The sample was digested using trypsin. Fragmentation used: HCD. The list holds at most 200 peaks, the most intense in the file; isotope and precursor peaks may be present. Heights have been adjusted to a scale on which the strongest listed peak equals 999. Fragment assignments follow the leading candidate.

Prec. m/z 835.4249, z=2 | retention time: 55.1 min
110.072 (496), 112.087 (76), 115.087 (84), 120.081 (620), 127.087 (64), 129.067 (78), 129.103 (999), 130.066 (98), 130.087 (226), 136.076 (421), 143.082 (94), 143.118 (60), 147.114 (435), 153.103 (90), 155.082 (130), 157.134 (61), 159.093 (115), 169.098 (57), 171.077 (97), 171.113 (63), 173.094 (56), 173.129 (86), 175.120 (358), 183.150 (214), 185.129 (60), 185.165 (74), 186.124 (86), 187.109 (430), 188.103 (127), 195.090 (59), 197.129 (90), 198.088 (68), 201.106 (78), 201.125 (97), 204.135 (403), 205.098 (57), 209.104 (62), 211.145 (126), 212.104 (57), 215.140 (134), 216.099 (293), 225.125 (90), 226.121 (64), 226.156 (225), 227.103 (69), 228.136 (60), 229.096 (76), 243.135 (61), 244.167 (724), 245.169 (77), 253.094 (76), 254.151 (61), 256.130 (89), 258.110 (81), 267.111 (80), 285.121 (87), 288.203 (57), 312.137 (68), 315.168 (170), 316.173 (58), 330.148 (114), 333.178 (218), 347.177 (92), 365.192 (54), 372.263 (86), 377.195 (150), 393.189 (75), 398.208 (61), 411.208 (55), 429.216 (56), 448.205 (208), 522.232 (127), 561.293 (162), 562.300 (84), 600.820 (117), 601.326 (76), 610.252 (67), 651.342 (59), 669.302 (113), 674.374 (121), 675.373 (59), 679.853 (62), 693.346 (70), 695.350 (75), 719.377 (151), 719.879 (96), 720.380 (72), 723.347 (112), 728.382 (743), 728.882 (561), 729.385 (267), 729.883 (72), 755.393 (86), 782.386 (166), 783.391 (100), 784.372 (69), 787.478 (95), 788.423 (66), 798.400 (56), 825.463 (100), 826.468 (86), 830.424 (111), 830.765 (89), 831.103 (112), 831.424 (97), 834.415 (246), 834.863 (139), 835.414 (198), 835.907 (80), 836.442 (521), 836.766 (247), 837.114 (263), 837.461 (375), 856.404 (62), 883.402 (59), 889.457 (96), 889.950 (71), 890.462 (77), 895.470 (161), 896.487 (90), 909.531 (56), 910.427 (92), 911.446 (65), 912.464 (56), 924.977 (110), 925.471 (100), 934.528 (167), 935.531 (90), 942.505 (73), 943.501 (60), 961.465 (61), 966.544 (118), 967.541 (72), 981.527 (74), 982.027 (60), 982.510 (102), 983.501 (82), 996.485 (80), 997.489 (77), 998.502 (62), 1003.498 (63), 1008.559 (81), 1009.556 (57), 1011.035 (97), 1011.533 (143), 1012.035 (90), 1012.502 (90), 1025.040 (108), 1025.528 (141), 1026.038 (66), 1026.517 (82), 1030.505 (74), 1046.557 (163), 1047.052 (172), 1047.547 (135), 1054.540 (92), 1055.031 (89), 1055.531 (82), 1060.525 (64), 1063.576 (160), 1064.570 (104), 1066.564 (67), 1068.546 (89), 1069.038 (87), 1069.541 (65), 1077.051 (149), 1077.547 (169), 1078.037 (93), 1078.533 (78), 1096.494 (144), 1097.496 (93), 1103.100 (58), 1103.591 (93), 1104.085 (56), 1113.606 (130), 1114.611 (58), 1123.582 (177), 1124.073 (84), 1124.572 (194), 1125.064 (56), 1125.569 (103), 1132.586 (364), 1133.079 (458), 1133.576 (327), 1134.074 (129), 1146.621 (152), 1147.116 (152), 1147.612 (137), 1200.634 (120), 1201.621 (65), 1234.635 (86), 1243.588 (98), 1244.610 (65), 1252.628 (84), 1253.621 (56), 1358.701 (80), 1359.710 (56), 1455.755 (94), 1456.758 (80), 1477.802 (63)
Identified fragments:
y1	147.114
y2	204.135
y3	333.178
y4	448.205
y5	561.293
y6	674.374
y8	934.528
y9	1063.576
y10	1200.634
y10^2	600.820
y11^2	651.342
y12	1358.701
y12^2	679.853
y13	1455.755
y13^2	728.382
b8	883.402
b9	996.485
y1-H2O	129.103
y1-NH3	130.087
y2-H2O	186.124
y3-H2O	315.168
y13-H2O^2	719.377
a2	187.109
VPG internal	254.151
PGT internal	256.130
PGTH internal	393.189
PGTHE internal	522.232
PGTHEF internal	669.302
immonium H	110.072
immonium F	120.081
y3-H2O+i	316.173
y5+i	562.300
y10^2+i	601.326
y6+i	675.373
y13-H2O^2+i	719.879
y13-H2O^2+2i	720.380
y13^2+i	728.882
y13^2+2i	729.385
y13^2+3i	729.883
y8+i	935.531
b9+i	997.489
y9+i	1064.570
y12+i	1359.710
y13+i	1456.758
ID: DVPGTHEFLLLDEGK
Estimated confidence: secure, 99%
Alternative assignments: none close
Modifications: none
Elemental formula: C75H116N18O25
Monoisotopic mass: 1668.8359 Da
Precursor error: -0.4 ppm
Bond coverage: 13 of 14
Observed mass: 1668.835 Da